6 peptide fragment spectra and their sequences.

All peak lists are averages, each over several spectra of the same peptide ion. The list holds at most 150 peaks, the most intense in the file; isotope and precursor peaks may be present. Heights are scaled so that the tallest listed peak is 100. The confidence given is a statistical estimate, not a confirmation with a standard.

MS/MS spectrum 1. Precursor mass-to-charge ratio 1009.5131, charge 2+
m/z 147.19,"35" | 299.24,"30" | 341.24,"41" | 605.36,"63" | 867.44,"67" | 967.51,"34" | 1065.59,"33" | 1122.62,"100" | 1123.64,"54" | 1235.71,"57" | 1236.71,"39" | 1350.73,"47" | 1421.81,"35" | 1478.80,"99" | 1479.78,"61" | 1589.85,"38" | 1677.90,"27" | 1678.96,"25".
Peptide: GAVLAQGADLGVVFDTDVDR
Probability: 90%
Other possibilities: none close
Modified residues: none
Formula: C87H140N24O31
Bonds covered: 9 of 19
Assigned peaks: y5 605.36, y7 867.44, y9 1065.59, y10 1122.62, y11 1235.71, y12 1350.73, y13 1421.81, y14 1478.80, y16 1677.90, b4 341.24, y15-NH3 1589.85, y10 M+1 1123.64, y11 M+1 1236.71, y14 M+1 1479.78, y16 M+1 1678.96

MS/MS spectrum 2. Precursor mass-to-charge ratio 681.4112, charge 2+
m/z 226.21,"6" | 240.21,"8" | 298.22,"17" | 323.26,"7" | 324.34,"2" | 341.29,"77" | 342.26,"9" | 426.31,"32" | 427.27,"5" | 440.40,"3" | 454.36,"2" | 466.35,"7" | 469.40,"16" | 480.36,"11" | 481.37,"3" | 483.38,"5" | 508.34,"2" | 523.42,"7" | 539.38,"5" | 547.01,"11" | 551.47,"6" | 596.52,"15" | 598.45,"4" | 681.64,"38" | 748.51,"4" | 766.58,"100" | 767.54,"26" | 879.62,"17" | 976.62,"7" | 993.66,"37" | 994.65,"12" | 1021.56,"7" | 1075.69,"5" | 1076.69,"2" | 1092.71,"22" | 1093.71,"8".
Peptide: GLVVNLPAEKPPK
Probability: 99%
Other possibilities: none close
Modified residues: none
Formula: C63H108N16O17
Bonds covered: 7 of 12
Assigned peaks: y3 341.29, y4 469.40, y5 598.45, y7 766.58, y8 879.62, y8 2+ 440.40, y9 993.66, y10 1092.71, y10 2+ 547.01, b5 483.38, b10 1021.56, y2-H2O 226.21, y3-H2O 323.26, y7-H2O 748.51, y9-NH3 976.62, y10-NH3 1075.69, b5-NH3 466.35, b6 or y11 2+ 596.52, y7 M+1 767.54, y9 M+1 994.65, y10-NH3 M+1 1076.69, y10 M+1 1093.71

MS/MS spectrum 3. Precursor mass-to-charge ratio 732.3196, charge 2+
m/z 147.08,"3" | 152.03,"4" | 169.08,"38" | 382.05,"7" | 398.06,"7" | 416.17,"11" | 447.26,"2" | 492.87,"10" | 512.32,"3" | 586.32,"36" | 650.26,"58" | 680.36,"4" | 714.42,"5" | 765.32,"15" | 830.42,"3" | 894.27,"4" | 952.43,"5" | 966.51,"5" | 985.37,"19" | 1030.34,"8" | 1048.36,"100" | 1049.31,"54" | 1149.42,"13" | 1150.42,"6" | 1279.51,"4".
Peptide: GQETPGEDPTM(ox)TGK
Probability: 90%
Other possibilities: none close
Modified residues: oxidation on M11
Formula: C58H94N16O26S
Bonds covered: 5 of 13
Assigned peaks: y1 147.08, y6 650.26, y7 765.32, y10 1048.36, y11 1149.42, b4 416.17, y10-H2O 1030.34, b2-NH3 169.08, b4-H2O 398.06, y10 M+1 1049.31, y11 M+1 1150.42

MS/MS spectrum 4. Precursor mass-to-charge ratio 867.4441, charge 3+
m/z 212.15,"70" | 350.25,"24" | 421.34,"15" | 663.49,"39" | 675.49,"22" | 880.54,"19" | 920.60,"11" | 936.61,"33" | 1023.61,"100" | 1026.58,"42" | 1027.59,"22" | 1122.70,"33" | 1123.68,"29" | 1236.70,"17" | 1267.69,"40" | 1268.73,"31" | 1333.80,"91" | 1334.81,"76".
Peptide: HLVAEITDM(ox)LGAPNVSDFFPALAR
Probability: 90%
Other possibilities: none close
Modified residues: oxidation on M9
Formula: C117H182N30O35S
Bonds covered: 9 of 23
Assigned peaks: y8 936.61, y9 1023.61, y10 1122.70, y11 1236.70, y12 1333.80, b3 350.25, b4 421.34, b6 663.49, b9 1026.58, b12 1267.69, b9 M+1 1027.59, y10 M+1 1123.68, b12 M+1 1268.73, y12 M+1 1334.81

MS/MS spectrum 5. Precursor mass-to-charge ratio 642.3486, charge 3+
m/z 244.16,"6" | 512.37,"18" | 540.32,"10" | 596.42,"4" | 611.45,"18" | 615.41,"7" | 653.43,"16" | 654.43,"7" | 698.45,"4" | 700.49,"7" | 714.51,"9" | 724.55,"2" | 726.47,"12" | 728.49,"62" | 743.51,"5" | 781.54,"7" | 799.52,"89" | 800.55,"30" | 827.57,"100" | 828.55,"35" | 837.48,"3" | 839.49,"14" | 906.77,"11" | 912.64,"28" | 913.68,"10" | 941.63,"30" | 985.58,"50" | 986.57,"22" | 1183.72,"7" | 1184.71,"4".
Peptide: ITDRLEVIWGMVDHLK
Probability: 99%
Other possibilities: none close
Modified residues: none
Formula: C87H141N23O24S
Bonds covered: 8 of 15
Assigned peaks: y4 512.37, y5 611.45, y7 799.52, y8 985.58, y15 2+ 906.77, b6 728.49, b7 827.57, b10 1183.72, y6-H2O 724.55, y7-H2O 781.54, b12-H2O 2+ 698.45, a6 700.49, a8 912.64, y7 M+1 800.55, b7 M+1 828.55, y8 M+1 986.57, b10 M+1 1184.71

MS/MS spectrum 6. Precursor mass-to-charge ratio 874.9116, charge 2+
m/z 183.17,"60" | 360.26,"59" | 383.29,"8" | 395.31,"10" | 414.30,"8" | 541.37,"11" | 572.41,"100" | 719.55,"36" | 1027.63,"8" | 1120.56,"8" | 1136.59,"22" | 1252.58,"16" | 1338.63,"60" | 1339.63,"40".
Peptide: ISPLSDQEC(cam)FPDVGGK
Probability: 90%
Other possibilities: none close
Modified residues: carbamidomethylation on C9
Formula: C75H117N19O27S
Bonds covered: 5 of 15
Assigned peaks: y4 360.26, y6 572.41, y7 719.55, y10 1136.59, y12 1338.63, b2-H2O 183.17, a4 383.29, y12 M+1 1339.63

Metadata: Sample from Zea mays. Fragmentation was done with HCD. Fragment tolerance: 0.5 m/z.